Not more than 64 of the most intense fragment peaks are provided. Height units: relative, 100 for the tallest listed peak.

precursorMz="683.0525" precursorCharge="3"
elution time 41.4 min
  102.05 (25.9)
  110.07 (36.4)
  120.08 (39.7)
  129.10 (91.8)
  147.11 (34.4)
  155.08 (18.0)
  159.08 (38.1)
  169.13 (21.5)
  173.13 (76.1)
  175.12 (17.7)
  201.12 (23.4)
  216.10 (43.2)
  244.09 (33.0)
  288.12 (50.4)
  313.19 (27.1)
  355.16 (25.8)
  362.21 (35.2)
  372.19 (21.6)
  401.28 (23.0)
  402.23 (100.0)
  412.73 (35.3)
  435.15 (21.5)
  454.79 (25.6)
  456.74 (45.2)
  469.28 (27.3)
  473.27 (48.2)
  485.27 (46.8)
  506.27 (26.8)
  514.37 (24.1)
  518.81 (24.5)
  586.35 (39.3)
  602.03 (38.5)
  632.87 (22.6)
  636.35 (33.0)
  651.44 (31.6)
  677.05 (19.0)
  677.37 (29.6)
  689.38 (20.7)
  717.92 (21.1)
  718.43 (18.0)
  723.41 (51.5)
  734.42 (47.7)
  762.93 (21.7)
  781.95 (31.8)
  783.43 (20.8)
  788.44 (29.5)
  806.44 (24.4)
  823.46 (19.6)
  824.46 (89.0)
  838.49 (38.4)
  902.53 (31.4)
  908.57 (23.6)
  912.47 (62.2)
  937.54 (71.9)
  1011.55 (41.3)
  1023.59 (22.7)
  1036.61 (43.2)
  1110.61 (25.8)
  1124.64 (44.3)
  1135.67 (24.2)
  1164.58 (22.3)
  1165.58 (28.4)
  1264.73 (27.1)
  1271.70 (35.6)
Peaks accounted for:
102.05 → immonium E
110.07 → immonium H
129.10 → y1-H2O
147.11 → y1
155.08 → int. PG
159.08 → int. GT
216.10 → a2
244.09 → b2
313.19 → int. LQA
355.16 → b3-NH3
362.21 → y7++
372.19 → b3
402.23 → y4
412.73 → y8++
456.74 → b8++
469.28 → y9++
473.27 → y5
485.27 → b4
506.27 → b9++
518.81 → y10++
586.35 → y6
602.03 → y17+++
632.87 → y12++
677.05 → precursor-H2O+++
677.37 → precursor-NH3+++
717.92 → y14++
723.41 → y7
781.95 → y15++
783.43 → b7
806.44 → y8-H2O
823.46 → b15++
824.46 → y8
838.49 → y16++
902.53 → y17++
912.47 → b8
937.54 → y9
1011.55 → b9
1036.61 → y10
1110.61 → b10
1135.67 → y11
1264.73 → y12
Call: NEKLQAVEVVITHLAPGTK
Probability: 99%
Other possibilities: none close
Mods: none; Theoretical neutral mass: 2046.1473 Da; Explained intensity: 69%; Cleavages seen: 14 of 18; Taxon: Homo sapiens

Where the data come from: organism=Homo sapiens. The digesting enzyme was trypsin. Note that fragmentation was by HCD.